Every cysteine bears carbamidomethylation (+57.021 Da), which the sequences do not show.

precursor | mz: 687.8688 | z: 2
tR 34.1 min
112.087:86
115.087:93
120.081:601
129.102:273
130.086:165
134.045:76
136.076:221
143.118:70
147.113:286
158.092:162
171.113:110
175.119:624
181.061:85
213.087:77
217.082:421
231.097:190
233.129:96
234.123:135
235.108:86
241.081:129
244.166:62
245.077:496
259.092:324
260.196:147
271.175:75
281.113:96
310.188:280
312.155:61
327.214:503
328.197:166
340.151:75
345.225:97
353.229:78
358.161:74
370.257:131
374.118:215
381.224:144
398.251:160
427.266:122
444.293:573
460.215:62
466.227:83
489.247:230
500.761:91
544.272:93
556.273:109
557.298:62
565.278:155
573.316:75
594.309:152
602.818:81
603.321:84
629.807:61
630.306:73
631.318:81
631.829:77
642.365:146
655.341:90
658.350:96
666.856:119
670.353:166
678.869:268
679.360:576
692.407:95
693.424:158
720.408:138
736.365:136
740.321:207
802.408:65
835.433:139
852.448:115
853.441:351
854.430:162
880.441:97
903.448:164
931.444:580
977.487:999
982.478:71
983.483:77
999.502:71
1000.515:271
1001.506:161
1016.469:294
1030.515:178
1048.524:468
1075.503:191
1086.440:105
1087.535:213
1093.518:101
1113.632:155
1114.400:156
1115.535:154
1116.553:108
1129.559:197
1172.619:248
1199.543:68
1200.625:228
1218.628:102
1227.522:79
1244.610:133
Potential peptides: {"LGRAPCFEVGLR": "99%"}
Monoisotopic mass: 1373.7238 Da; Mass error: -0.5 ppm; Share of listed intensity explained: 50%; Bond coverage: 10 of 11; Neutral mass: 1373.723 Da
Assigned peaks:
immonium R-NH3	112.087
immonium F	120.081
a_2	143.118
y_1-NH3	158.092
b_2	171.113
y_1	175.119
y_2-NH3	271.175
b_3-NH3	310.188
b_3	327.214
y_3-NH3	328.197
y_3	345.225
a_4	370.257
b_4-NH3	381.224
b_4	398.251
y_4-NH3	427.266
y_4	444.293
b_8++	466.227
y_8++	489.247
b_10++	544.272
y_10-NH3++	594.309
y_10++	602.818
y_10++ isotope	603.321
b_6	655.341
parent-H2O++	678.869
parent-NH3++	679.360
y_6	720.408
b_7	802.408
y_7	880.441
a_8	903.448
b_8	931.444
y_8	977.487
b_9	1030.515
y_9	1048.524
b_10	1087.535
a_11	1172.619
b_11	1200.625
y_11-NH3	1244.610

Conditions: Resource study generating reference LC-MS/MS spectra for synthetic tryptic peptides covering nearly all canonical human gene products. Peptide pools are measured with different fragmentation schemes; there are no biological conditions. Recorded for this sample: run type: standard. How were the ions fragmented? By HCD. Material: synthetic peptides.